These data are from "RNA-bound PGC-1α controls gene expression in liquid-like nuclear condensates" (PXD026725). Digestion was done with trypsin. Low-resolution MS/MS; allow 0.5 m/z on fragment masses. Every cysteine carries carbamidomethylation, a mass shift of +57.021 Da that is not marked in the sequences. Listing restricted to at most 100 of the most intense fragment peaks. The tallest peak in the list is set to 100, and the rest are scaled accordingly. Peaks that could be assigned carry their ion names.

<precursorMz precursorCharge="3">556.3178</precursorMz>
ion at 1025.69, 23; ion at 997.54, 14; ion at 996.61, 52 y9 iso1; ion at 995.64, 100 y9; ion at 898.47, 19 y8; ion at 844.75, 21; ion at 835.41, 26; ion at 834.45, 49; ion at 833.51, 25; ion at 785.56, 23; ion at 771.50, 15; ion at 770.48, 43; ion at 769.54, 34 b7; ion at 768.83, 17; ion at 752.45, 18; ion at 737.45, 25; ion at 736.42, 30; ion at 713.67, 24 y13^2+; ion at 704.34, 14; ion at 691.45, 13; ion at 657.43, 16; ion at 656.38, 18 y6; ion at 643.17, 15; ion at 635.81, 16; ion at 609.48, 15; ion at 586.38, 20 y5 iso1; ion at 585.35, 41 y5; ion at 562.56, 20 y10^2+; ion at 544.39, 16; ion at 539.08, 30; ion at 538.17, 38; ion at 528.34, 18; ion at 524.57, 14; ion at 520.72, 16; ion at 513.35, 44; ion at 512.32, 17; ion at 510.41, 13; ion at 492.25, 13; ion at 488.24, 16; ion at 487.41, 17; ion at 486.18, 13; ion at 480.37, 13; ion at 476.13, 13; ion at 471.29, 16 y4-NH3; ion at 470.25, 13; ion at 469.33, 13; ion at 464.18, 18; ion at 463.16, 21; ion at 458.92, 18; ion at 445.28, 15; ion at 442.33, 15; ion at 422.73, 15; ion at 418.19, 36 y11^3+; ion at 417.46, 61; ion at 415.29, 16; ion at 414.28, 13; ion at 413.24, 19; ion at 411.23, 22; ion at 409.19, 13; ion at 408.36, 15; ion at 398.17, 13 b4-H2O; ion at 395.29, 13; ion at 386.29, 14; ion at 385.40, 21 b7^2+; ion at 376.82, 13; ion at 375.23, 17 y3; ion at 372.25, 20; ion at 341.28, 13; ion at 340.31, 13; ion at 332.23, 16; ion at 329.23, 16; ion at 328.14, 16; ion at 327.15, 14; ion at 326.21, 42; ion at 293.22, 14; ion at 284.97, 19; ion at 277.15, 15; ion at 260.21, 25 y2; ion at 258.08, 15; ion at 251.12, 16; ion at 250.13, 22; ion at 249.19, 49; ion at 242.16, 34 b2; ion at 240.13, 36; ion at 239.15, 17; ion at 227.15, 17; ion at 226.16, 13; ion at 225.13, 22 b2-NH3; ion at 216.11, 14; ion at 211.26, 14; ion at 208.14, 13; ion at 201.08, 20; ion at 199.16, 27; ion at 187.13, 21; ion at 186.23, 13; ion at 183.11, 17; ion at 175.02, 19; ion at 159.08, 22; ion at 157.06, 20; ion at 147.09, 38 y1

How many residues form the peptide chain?
The peptide is 15 residues long.

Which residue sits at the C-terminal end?
That is lysine (K).

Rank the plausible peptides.
LQSSQKPLEAPLDLK
P(correct): 99%
Lower-ranked matches: -

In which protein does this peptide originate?
AI607873 protein (Ifi207, B2RWU7), residues 263 to 277.